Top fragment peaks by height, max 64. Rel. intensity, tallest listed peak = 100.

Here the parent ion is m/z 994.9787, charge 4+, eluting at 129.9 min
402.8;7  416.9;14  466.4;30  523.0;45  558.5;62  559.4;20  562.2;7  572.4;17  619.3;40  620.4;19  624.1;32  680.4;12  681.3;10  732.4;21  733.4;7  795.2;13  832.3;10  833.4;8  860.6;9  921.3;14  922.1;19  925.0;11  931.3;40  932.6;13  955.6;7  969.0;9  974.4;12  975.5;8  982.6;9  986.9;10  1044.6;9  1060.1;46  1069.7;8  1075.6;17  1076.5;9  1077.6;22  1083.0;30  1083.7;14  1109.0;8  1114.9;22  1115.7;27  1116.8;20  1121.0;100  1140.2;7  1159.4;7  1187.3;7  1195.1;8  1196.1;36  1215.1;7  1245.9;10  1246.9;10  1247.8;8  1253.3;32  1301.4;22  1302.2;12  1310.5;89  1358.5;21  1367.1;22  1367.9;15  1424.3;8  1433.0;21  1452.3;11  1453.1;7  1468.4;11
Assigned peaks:
* 416.9 = b5++
* 523.0 = b7++
* 558.5 = b8++
* 562.2 = y5
* 572.4 = b3
* 619.3 = y6
* 620.4 = y6 13C
* 624.1 = b9++
* 732.4 = y7
* 733.4 = y7 13C
* 832.3 = b5
* 921.3 = y17++
* 974.4 = y9
* 975.5 = y9 13C
* 1044.6 = b7
* 1075.6 = y10
* 1076.5 = y10 13C
* 1367.1 = b22++
Suggested sequence: [+229.1629]-NNNPYVLAMLNDGTINYDHNNDGLTNQLGGC[+57.0215]VAR [fairly confident, 90%]
Formula: C164[13C]4H263N50[15N]O57S2
Calculated monoisotopic mass: 3975.8795 Da
Precursor error: +1.6 ppm
Bond coverage: 12 of 33
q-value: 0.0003
Protein match: L-type lectin-like domain-containing protein (PAPYR_3401, A0ABQ8URN2)
Organism: Paratrimastix pyriformis
Residues whose order the peaks leave open: N1-N3, P4-Y5, V6-L7, L10-Y17, D18-D22, G23-L24, N26-Q27, G30-R34

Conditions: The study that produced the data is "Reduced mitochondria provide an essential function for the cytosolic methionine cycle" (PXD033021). Sampled organism(s): Paratrimastix pyriformis. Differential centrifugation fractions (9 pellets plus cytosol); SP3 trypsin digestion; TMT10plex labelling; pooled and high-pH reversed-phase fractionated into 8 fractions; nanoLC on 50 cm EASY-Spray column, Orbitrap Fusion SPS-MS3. Experimental condition: material: cells; tmt channels: differential centrifugation subcellular fractions (LOPIT). Cleavage enzyme: trypsin. The spectra come from Orbitrap Fusion, and fragmentation was by CID. Fragment tolerance: 0.5 m/z.